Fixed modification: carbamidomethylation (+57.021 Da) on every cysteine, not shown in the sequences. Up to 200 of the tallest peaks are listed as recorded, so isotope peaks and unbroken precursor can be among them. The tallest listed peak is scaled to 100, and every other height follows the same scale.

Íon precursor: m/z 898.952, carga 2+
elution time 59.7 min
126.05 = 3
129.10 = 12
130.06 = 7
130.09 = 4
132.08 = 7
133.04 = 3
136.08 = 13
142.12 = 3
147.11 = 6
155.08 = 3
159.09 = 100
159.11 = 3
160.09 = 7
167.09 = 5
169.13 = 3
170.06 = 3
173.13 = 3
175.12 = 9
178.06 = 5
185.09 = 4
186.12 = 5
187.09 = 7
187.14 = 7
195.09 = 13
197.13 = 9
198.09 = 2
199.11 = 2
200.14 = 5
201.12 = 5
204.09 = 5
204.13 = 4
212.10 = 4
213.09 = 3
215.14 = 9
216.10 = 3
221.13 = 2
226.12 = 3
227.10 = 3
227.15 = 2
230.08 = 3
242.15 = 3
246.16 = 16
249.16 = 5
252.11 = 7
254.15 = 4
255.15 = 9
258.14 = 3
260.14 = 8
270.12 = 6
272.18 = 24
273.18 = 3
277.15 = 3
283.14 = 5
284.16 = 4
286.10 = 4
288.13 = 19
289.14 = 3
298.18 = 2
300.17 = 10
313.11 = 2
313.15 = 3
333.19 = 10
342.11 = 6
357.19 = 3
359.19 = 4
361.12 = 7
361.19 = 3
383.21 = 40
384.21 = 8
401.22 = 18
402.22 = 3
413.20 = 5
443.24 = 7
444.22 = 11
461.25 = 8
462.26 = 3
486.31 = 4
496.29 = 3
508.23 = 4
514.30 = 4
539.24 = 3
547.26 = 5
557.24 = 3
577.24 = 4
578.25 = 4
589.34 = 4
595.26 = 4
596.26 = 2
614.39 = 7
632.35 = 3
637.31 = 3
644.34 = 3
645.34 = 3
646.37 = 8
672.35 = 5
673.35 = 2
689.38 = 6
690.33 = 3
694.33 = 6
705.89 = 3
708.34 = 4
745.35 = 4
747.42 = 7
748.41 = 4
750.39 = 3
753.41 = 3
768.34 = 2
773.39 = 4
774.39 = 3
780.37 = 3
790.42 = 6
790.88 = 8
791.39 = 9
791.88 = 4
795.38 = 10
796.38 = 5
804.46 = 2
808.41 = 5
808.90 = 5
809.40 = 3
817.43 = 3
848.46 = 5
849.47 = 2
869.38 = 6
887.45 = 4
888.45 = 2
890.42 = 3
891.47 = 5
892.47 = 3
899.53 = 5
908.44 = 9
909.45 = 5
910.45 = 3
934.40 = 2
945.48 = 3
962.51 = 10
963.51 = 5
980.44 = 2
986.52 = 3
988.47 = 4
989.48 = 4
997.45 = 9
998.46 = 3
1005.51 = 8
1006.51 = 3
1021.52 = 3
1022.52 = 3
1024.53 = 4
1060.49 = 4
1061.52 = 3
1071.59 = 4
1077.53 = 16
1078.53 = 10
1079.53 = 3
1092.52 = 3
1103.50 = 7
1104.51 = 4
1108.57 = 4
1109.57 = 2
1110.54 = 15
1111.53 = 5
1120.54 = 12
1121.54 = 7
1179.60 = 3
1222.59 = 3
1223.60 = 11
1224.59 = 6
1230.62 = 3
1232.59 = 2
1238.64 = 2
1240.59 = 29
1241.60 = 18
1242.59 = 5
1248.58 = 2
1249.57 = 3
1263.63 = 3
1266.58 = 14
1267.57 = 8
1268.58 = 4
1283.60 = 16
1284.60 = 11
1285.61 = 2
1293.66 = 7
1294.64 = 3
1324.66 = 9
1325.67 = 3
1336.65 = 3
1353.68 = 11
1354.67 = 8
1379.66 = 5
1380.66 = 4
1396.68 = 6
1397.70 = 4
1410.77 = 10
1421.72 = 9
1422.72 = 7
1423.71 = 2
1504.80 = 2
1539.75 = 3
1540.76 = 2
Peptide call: unidentified
Precursor neutral mass: 1795.889 Da

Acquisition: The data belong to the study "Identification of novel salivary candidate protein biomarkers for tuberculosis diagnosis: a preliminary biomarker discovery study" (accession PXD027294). This sample is of Homo sapiens origin. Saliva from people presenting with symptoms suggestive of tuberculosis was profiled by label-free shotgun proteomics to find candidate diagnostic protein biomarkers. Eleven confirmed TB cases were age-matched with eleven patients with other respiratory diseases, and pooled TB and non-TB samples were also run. Sample details: material: saliva. Enzymatic digestion was performed using trypsin. MS2 spectra: HCD, acquired on Q Exactive.